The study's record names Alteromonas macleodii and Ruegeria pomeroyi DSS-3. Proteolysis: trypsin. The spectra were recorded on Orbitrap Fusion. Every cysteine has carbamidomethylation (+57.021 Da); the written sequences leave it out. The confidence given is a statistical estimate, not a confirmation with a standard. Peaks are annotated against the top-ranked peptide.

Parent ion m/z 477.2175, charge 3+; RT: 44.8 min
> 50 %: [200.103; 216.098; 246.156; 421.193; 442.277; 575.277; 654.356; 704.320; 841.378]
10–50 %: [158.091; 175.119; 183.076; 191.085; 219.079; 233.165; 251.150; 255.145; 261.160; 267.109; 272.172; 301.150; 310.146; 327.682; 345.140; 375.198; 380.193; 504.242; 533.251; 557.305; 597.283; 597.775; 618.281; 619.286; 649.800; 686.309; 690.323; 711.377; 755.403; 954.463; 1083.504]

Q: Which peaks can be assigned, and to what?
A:
* 175.12 = y1 +R
* 246.16 = y2 +A
* 375.20 = y3 +E
* 504.24 = y4 +E
* 575.28 = y5 +A
* 704.32 = y6 +E
* 841.38 = y7 +H
* 421.19 = y7 2+
* 954.46 = y8 +L
* 1083.50 = y9 +E
* 649.80 = y11 2+ +SQ
* 219.08 = b2 +MS
* 158.09 = y1-NH3
* 686.31 = y6-H2O
* 533.25 = y9-H2O 2+
* 597.28 = y10-H2O 2+
* 597.78 = y10-NH3 2+
* 191.09 = a2
* 216.10 = internal SQ
* 251.15 = internal LH
* 267.11 = internal HE
* 345.14 = internal SQE
* 380.19 = internal ELH

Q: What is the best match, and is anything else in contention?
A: MSQELHEAEEAR - secure, 99%